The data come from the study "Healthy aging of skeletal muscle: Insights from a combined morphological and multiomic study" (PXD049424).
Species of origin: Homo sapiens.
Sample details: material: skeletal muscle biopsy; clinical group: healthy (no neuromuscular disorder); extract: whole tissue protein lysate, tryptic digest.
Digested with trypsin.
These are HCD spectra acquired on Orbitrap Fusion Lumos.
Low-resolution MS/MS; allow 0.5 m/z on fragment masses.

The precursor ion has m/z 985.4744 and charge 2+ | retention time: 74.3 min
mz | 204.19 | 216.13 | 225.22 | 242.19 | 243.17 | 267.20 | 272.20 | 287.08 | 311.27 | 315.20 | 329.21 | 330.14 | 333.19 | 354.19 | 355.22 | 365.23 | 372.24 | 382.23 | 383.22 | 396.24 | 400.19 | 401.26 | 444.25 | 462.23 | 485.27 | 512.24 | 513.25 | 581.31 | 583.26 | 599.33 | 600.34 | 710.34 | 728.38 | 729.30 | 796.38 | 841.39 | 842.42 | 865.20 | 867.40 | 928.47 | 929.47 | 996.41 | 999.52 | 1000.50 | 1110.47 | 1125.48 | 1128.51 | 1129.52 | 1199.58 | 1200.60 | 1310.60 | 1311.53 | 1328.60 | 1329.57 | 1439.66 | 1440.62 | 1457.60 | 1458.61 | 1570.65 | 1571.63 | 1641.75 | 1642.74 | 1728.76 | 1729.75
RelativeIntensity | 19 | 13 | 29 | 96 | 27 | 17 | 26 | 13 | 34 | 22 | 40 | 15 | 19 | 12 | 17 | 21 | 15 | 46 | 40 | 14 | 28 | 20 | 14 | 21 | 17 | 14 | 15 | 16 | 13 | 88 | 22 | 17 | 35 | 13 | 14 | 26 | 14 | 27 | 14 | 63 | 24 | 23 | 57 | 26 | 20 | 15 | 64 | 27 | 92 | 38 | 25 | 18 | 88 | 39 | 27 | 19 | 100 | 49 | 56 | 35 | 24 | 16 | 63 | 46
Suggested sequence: LQSALEEAEASLEHEEGK
How sure: near certain, 99%
Mods: none; Theoretical neutral mass: 1968.9276 Da; Mass error: +3.4 ppm; Precursor neutral mass: 1968.934 Da; Residues the ladder does not order: L1-Q2, G17-K18
Assigned peaks: {"204.19": "y2", "225.22": "b2-NH3", "242.19": "b2", "311.27": "b3-H2O", "315.20": "y3-H2O", "329.21": "b3", "333.19": "y3", "372.24": "a4", "382.23": "b4-H2O", "400.19": "b4", "444.25": "y4-H2O", "462.23": "y4", "485.27": "a5", "513.25": "b5", "581.31": "y5-H2O", "599.33": "y5", "710.34": "y6-H2O", "728.38": "y6", "729.30": "y6 isotope", "841.39": "y7", "842.42": "b8", "865.20": "y16++", "928.47": "y8", "929.47": "y8 isotope", "999.52": "y9", "1000.50": "y9 isotope", "1110.47": "y10-H2O", "1128.51": "y10", "1199.58": "y11", "1200.60": "y11 isotope", "1310.60": "y12-H2O", "1311.53": "y12-H2O isotope", "1328.60": "y12", "1329.57": "y12 isotope", "1439.66": "y13-H2O", "1457.60": "y13", "1458.61": "y13 isotope", "1570.65": "y14", "1571.63": "y14 isotope", "1641.75": "y15", "1642.74": "y15 isotope", "1728.76": "y16", "1729.75": "y16 isotope"}